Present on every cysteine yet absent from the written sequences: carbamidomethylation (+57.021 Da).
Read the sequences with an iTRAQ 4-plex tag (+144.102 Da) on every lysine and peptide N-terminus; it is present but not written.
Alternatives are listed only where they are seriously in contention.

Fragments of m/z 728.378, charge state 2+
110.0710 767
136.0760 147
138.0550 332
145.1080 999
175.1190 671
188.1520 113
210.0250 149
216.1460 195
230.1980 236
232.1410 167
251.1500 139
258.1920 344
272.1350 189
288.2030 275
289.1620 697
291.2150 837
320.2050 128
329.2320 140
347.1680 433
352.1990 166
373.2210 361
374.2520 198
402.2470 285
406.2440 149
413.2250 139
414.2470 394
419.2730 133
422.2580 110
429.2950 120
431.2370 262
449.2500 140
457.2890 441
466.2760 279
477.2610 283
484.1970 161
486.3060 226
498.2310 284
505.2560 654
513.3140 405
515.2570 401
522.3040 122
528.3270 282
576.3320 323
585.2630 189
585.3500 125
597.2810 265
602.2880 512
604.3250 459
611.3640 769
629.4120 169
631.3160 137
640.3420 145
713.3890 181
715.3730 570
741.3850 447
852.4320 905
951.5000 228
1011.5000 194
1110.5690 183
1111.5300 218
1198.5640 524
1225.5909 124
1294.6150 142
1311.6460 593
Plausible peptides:
#1 LSCVHISPENR | 99%
Elemental formula: C58[13C]3H102N19[15N]O19S; Calculated mass: 1454.7422 Da; Explained intensity: 51%; Backbone bonds with an ion: 9 of 10; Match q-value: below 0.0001; From protein: Sperm acrosome membrane-associated protein 1 (Spaca1, Q9DA48); Position in protein: 146-156; Species: Mus musculus; Observed mass: 1454.741 Da; Order not fixed by the main ion series: P8-E9
Fragment matches:
- 110.0710: imm. H
- 145.1080: cleaved tag
- 175.1190: y1
- 230.1980: a1
- 251.1500: internal HI
- 258.1920: b1
- 272.1350: y2-NH3
- 289.1620: y2
- 477.2610: a3
- 484.1970: internal SCVH
- 498.2310: y4-NH3
- 505.2560: b3
- 515.2570: y4
- 576.3320: a4
- 585.2630: y5-NH3
- 602.2880: y5
- 604.3250: b4
- 713.3890: a5
- 715.3730: y6
- 741.3850: b5
- 852.4320: y7
- 951.5000: y8
- 1111.5300: y9
- 1198.5640: y10

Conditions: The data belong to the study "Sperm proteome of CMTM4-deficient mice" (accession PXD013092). organism=Mus musculus. Sample conditions: material: sperm; itraq mix: Cmtm4 knockout and wild type. Digestion: trypsin. Instrument for these spectra: Q Exactive.